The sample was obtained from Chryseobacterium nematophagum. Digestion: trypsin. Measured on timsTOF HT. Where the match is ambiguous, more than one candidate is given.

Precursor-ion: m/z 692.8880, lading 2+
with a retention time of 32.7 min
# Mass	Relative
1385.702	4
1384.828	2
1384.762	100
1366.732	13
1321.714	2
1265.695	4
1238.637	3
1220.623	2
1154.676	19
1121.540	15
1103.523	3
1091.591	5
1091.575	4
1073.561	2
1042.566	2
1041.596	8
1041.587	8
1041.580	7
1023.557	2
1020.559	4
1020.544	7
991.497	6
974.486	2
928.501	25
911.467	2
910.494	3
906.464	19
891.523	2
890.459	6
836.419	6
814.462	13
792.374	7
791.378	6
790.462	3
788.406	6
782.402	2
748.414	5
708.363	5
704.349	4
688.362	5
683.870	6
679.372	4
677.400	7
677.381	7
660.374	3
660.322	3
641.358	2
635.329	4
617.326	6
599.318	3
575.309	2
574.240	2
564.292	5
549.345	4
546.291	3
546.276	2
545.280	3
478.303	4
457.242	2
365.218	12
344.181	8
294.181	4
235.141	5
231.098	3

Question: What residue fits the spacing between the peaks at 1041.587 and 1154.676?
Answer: The difference is 113.089, which corresponds to leucine or isoleucine (L/I), residue mass 113.084.

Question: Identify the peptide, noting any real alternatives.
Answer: TEIINHQAIAFK (99%)

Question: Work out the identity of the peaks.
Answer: 1384.762 (parent); 928.501 (y8); 1154.676 (y10); 814.462 (y7); 365.218 (y3); 1041.587 (y9); 344.181 (b3); 1020.544 (b9); 677.400 (y6); 683.870 (parent-18^2); 836.419 (b7); 1091.591 (b10); 708.363 (b6); 1265.695 (y11-18); 549.345 (y5); 478.303 (y4); 294.181 (y2); 1238.637 (b11); 546.291 (b10^2); 231.098 (b2); 660.374 (y6-17); 911.467 (y8-17); 1073.561 (b10-18); 1220.623 (b11-18)

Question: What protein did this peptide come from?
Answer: Cyclohex-1-ene-1-carbonyl-CoA dehydrogenase (D1632_13455, A0A3M7LAQ8), residues 273 to 284 (shared; other genes: 1).